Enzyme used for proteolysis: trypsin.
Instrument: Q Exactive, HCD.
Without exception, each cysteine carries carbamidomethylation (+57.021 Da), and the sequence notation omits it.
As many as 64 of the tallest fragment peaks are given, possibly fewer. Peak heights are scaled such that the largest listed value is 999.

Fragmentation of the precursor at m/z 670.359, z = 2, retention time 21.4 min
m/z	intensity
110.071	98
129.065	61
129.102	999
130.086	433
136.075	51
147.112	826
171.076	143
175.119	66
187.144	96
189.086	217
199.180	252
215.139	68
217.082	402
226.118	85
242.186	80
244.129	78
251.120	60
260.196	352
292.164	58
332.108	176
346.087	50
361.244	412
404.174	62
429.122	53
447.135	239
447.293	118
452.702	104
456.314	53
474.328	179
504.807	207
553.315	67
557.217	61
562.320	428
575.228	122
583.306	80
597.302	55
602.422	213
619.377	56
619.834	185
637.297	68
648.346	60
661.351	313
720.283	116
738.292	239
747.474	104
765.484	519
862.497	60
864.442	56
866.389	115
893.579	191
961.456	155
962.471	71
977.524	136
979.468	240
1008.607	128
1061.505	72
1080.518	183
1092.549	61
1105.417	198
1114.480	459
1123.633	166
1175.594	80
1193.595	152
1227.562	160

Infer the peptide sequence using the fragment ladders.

The precursor is at m/z 670.359, its charge is 2+, and its neutral mass is 1338.703 Da.

y ladder (C-terminus first), start = water + proton (19.018):
y1 147.112: +128.094 = K
y2 260.196: +113.084 = L/I
y3 361.244: +101.048 = T
y4 474.328: +113.084 = L/I
y5 602.422: +128.094 = K
y6 765.484: +163.062 = Y
y7 893.579: +128.095 = K
y8 1008.607: +115.028 = D
y9 1123.633: +115.026 = D
Intact peptide (MH+) less the final y ion: 216.08 = maybe D + T, or E + S; order not shown

Reading from the N-terminal end, the b series starts at a proton (1.007):
b2 217.082: +216.075 = maybe D + T, or E + S; order not shown
b3 332.108: +115.026 = D
b4 447.135: +115.027 = D
b5 575.228: +128.093 = K
b6 738.292: +163.064 = Y
b7 866.389: +128.097 = K
b8 979.468: +113.079 = L/I
b9 1080.518: +101.050 = T
b10 1193.595: +113.077 = L/I
Spacing between the final b ion and MH+ minus water: 128.11 = K

Result: <216.075>DDKYKLTLK, incomplete where a mass is shown. Leu and Ile weigh the same, so both are written L.

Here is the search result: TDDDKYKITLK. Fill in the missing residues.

The gap of 216.075 is TD, calculated 216.075.
The peptide's calculated mass is 1338.703 Da.

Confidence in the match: confident
Annotated peaks: 129.102: y1-H2O; 147.112: y1; 765.484: y6; 130.086: y1-NH3; 562.320: y9++; 361.244: y3; 217.082: b2; 260.196: y2; 661.351: precursor-H2O++; 979.468: b8; 447.135: b4; 738.292: b6; 189.086: a2; 602.422: y5; 504.807: y8++; 893.579: y7; 619.834: y10++; 1080.518: b9; 474.328: y4; 332.108: b3; 1123.633: y9; 961.456: b8-H2O; 1193.595: b10; 1008.607: y8; 575.228: b5; 447.293: y7++; 720.283: b6-H2O; 866.389: b7; 747.474: y6-H2O; 187.144: int IT-CO; 242.186: y2-H2O; 1175.594: b10-H2O; 244.129: int DK; 215.139: int IT; 553.315: y9-H2O++; 557.217: b5-H2O; 292.164: int KY; 597.302: b10++; 429.122: b4-H2O; 456.314: y4-H2O; 136.075: Imm-Y; 346.087: int DDD